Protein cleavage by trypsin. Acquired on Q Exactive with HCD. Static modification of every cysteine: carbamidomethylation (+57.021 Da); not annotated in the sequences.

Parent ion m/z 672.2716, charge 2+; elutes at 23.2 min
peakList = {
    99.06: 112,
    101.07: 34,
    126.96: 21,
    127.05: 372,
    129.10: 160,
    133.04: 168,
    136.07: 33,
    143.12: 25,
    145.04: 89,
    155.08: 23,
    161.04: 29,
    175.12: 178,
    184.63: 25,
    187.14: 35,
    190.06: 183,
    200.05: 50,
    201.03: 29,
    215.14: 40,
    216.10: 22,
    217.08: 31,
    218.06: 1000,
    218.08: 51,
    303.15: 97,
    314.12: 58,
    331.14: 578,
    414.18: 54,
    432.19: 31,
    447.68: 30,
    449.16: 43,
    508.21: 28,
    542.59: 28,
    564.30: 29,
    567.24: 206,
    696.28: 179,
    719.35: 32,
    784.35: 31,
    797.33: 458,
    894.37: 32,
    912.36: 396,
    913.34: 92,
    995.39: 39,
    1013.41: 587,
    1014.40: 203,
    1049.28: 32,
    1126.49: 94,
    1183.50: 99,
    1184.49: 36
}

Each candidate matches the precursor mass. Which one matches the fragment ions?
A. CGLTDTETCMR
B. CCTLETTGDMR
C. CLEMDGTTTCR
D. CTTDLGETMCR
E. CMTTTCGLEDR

CGLTDTETCMR, choice A.

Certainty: secure, 99%
Peak labels:
- 218.06: b2
- 1013.41: y8
- 331.14: b3
- 797.33: y6
- 912.36: y7
- 567.24: y4
- 190.06: a2
- 696.28: y5
- 175.12: y1
- 133.04: a1
- 1183.50: y10
- 303.15: a3
- 1126.49: y9
- 414.18: b4-H2O
- 200.05: b2-H2O
- 449.16: y3-NH3
- 215.14: internal LT
- 995.39: y8-H2O
- 187.14: internal LT-CO
- 432.19: b4
- 217.08: internal TD
- 447.68: y7-H2O++